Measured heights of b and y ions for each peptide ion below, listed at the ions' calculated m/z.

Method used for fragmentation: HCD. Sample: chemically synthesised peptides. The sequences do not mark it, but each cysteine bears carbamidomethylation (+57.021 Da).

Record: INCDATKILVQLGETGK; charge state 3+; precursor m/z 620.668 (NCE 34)
	m/z = 147.113 | ab = 27 | annotation = y1+
	m/z = 204.134 | ab = 34 | annotation = y2+
	m/z = 228.134 | ab = 54 | annotation = b2+
	m/z = 302.669 | ab = 3 | annotation = y6++
	m/z = 305.182 | ab = 58 | annotation = y3+
	m/z = 388.165 | ab = 12 | annotation = b3+
	m/z = 402.189 | ab = 3 | annotation = b7++
	m/z = 434.225 | ab = 14 | annotation = y4+
	m/z = 458.731 | ab = 6 | annotation = b8++
	m/z = 491.246 | ab = 100 | annotation = y5+
	m/z = 515.273 | ab = 4 | annotation = b9++
	m/z = 574.229 | ab = 4 | annotation = b5+
	m/z = 593.364 | ab = 7 | annotation = y11++
	m/z = 604.330 | ab = 87 | annotation = y6+
	m/z = 643.888 | ab = 8 | annotation = y12++
	m/z = 675.277 | ab = 9 | annotation = b6+
	m/z = 679.406 | ab = 15 | annotation = y13++
	m/z = 732.389 | ab = 67 | annotation = y7+
	m/z = 736.920 | ab = 21 | annotation = y14++
	m/z = 803.372 | ab = 25 | annotation = b7+
	m/z = 816.935 | ab = 57 | annotation = y15++
	m/z = 831.457 | ab = 68 | annotation = y8+
	m/z = 857.446 | ab = 5 | annotation = b16++
	m/z = 873.956 | ab = 48 | annotation = y16++
	m/z = 916.456 | ab = 31 | annotation = b8+
	m/z = 944.541 | ab = 60 | annotation = y9+
	m/z = 1029.540 | ab = 16 | annotation = b9+
	m/z = 1057.625 | ab = 37 | annotation = y10+
	m/z = 1128.608 | ab = 4 | annotation = b10+
	m/z = 1185.720 | ab = 13 | annotation = y11+
	m/z = 1256.667 | ab = 3 | annotation = b11+
	m/z = 1286.768 | ab = 7 | annotation = y12+
	m/z = 1357.805 | ab = 5 | annotation = y13+
	m/z = 1472.832 | ab = 4 | annotation = y14+

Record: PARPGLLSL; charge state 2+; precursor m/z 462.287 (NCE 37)
	m/z = 132.102 | ab = 46 | annotation = y1+
	m/z = 169.097 | ab = 4 | annotation = b2+
	m/z = 219.134 | ab = 53 | annotation = y2+
	m/z = 240.140 | ab = 5 | annotation = b5++
	m/z = 296.682 | ab = 10 | annotation = b6++
	m/z = 325.198 | ab = 30 | annotation = b3+
	m/z = 353.224 | ab = 3 | annotation = b7++
	m/z = 396.740 | ab = 2 | annotation = b8++
	m/z = 479.272 | ab = 21 | annotation = b5+
	m/z = 592.357 | ab = 100 | annotation = b6+
	m/z = 705.441 | ab = 35 | annotation = b7+
	m/z = 755.477 | ab = 4 | annotation = y7+
	m/z = 792.473 | ab = 11 | annotation = b8+
	m/z = 826.515 | ab = 10 | annotation = y8+

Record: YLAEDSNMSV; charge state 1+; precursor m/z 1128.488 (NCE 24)
	m/z = 277.155 | ab = 5 | annotation = b2+
	m/z = 348.192 | ab = 5 | annotation = b3+
	m/z = 477.234 | ab = 7 | annotation = b4+
	m/z = 537.234 | ab = 5 | annotation = y5+
	m/z = 592.261 | ab = 22 | annotation = b5+
	m/z = 652.261 | ab = 11 | annotation = y6+
	m/z = 679.293 | ab = 14 | annotation = b6+
	m/z = 781.303 | ab = 18 | annotation = y7+
	m/z = 793.336 | ab = 32 | annotation = b7+
	m/z = 852.340 | ab = 30 | annotation = y8+
	m/z = 924.377 | ab = 100 | annotation = b8+
	m/z = 1011.409 | ab = 42 | annotation = b9+

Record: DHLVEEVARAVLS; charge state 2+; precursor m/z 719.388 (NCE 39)
	m/z = 106.050 | ab = 2 | annotation = y1+
	m/z = 110.071 | ab = 9 | annotation = imm(H)
	m/z = 219.134 | ab = 2 | annotation = y2+
	m/z = 253.093 | ab = 100 | annotation = b2+
	m/z = 366.177 | ab = 41 | annotation = b3+
	m/z = 465.246 | ab = 5 | annotation = b4+
	m/z = 525.272 | ab = 3 | annotation = b9++
	m/z = 545.341 | ab = 2 | annotation = y5+
	m/z = 560.791 | ab = 4 | annotation = b10++
	m/z = 594.288 | ab = 2 | annotation = b5+
	m/z = 616.378 | ab = 4 | annotation = y6+
	m/z = 715.446 | ab = 8 | annotation = y7+
	m/z = 723.331 | ab = 1 | annotation = b6+
	m/z = 844.489 | ab = 10 | annotation = y8+
	m/z = 973.531 | ab = 22 | annotation = y9+
	m/z = 1072.600 | ab = 28 | annotation = y10+
	m/z = 1185.684 | ab = 18 | annotation = y11+

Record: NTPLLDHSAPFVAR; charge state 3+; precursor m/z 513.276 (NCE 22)
	m/z = 216.098 | ab = 19 | annotation = b2+
	m/z = 295.176 | ab = 4 | annotation = y5++
	m/z = 556.796 | ab = 3 | annotation = y10++
	m/z = 589.346 | ab = 5 | annotation = y5+
	m/z = 613.338 | ab = 2 | annotation = y11++
	m/z = 660.383 | ab = 1 | annotation = y6+
	m/z = 661.864 | ab = 100 | annotation = y12++
	m/z = 712.388 | ab = 1 | annotation = y13++
	m/z = 747.415 | ab = 1 | annotation = y7+

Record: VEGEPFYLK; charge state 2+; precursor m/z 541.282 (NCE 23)
	m/z = 147.113 | ab = 4 | annotation = y1+
	m/z = 229.118 | ab = 56 | annotation = b2+
	m/z = 260.197 | ab = 3 | annotation = y2+
	m/z = 286.140 | ab = 6 | annotation = b3+
	m/z = 334.194 | ab = 2 | annotation = y5++
	m/z = 415.182 | ab = 9 | annotation = b4+
	m/z = 423.260 | ab = 3 | annotation = y3+
	m/z = 491.748 | ab = 2 | annotation = y8++
	m/z = 667.381 | ab = 34 | annotation = y5+
	m/z = 796.424 | ab = 2 | annotation = y6+
	m/z = 853.445 | ab = 100 | annotation = y7+
	m/z = 935.451 | ab = 2 | annotation = b8+
	m/z = 982.488 | ab = 24 | annotation = y8+

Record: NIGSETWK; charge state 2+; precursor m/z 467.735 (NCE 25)
	m/z = 147.113 | ab = 2 | annotation = y1+
	m/z = 228.134 | ab = 16 | annotation = b2+
	m/z = 333.192 | ab = 4 | annotation = y2+
	m/z = 410.714 | ab = 3 | annotation = y7++
	m/z = 434.240 | ab = 3 | annotation = y3+
	m/z = 563.282 | ab = 2 | annotation = y4+
	m/z = 650.314 | ab = 5 | annotation = y5+
	m/z = 707.336 | ab = 100 | annotation = y6+
	m/z = 820.420 | ab = 4 | annotation = y7+